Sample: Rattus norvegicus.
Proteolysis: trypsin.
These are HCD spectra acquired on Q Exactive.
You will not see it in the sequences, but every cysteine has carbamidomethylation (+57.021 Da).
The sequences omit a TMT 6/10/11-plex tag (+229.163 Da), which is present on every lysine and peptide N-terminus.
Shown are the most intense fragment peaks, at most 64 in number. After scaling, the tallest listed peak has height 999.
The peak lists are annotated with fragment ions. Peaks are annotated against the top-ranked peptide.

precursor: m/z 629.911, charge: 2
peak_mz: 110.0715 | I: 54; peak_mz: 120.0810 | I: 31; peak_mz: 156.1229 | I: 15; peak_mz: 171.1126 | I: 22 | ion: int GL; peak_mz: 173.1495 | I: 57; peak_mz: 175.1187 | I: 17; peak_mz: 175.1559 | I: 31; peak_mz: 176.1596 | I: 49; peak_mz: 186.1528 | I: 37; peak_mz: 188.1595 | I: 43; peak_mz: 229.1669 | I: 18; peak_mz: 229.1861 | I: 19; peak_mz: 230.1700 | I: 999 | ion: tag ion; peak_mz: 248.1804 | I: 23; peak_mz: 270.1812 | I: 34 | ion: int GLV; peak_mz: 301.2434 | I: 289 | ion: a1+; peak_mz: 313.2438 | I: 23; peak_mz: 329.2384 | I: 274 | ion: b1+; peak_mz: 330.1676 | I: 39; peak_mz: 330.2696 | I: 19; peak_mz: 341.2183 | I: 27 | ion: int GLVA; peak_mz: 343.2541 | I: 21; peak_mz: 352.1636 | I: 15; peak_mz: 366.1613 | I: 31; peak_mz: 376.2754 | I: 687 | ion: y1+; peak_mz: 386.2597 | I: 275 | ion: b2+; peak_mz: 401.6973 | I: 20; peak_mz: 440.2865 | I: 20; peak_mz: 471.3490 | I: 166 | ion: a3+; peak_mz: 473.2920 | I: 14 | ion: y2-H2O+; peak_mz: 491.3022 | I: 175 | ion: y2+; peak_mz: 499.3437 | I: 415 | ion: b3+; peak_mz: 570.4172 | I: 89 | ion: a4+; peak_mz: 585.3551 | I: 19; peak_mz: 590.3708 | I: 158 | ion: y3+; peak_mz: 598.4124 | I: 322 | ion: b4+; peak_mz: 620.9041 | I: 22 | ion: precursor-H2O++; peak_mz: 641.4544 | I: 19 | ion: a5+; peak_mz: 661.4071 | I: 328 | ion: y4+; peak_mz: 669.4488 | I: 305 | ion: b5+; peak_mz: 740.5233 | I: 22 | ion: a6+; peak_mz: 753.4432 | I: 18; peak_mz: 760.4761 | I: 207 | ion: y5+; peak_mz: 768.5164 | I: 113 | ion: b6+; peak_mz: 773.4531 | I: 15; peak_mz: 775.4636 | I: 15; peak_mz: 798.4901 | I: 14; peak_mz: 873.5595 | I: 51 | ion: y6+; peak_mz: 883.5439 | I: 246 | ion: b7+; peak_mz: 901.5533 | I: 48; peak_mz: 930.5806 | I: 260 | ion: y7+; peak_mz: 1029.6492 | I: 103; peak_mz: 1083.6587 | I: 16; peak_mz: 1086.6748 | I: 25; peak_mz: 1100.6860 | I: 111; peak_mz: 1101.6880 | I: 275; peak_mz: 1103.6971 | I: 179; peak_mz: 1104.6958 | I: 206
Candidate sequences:
* VGLVAVDK (0.85)
* VGIVAVDK (0.15)
The sequence fits with Ile and with Leu.
Modified residues: only the fixed ones | Theoretical neutral mass: 1257.8062 Da | Share of listed intensity explained: 77% | Bonds covered: 7 of 7 | Measured neutral mass: 1257.807 Da | Residues whose order the peaks leave open: none